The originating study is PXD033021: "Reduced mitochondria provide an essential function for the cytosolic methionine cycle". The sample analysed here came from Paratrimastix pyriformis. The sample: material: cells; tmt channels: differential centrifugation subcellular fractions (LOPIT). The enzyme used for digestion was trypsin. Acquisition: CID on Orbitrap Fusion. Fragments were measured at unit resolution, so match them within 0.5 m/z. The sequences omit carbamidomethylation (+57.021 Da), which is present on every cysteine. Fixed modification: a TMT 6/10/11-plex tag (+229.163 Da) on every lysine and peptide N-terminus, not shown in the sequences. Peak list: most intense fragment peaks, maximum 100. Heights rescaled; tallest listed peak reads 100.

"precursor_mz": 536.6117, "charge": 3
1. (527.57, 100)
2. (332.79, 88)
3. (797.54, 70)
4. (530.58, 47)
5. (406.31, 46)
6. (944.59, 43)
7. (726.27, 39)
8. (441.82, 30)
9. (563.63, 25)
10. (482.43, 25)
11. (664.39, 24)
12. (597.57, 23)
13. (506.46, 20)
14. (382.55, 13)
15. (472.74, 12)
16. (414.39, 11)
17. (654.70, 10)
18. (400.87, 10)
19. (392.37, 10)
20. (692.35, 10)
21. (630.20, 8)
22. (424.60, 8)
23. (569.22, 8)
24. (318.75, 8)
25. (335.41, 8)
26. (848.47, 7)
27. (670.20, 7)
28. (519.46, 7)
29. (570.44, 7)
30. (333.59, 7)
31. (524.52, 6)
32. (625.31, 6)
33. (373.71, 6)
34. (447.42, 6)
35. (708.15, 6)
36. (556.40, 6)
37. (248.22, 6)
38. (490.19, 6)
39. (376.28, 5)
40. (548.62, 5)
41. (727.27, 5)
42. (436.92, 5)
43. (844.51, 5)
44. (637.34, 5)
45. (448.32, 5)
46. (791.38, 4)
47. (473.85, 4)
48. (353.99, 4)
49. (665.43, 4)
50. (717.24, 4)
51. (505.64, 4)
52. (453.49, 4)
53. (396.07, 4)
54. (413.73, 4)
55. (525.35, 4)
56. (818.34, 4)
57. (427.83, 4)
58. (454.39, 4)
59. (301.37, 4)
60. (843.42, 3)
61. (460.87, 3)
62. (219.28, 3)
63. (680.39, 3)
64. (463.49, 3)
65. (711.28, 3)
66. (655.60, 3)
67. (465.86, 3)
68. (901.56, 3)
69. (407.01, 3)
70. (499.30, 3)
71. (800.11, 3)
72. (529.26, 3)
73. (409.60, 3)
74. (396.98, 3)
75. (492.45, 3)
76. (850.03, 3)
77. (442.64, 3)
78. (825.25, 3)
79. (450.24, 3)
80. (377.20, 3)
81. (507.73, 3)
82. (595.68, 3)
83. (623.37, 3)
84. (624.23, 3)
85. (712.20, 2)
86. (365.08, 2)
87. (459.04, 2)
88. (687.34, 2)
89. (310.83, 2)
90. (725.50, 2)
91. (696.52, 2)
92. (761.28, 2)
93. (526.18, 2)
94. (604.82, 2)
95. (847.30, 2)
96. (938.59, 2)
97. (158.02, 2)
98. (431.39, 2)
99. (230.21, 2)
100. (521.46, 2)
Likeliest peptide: ALLHFAEDFCR
ID confidence: 99%
Molecular formula: C70[13C]4H111N18[15N]O19S | Share of listed intensity explained: 57%
Matched peaks: 335.41 = y2 | 482.43 = y3 | 597.57 = y4 | 726.27 = y5 | 797.54 = y6 | 944.59 = y7 | 472.74 = y7 2+ | 654.70 = y10 2+ | 301.37 = b1 | 414.39 = b2 | 527.57 = b3 | 664.39 = b4 | 332.79 = b4 2+ | 406.31 = b5 2+ | 441.82 = b6 2+ | 506.46 = b7 2+ | 665.43 = b4 iso1 | 727.27 = y5 iso1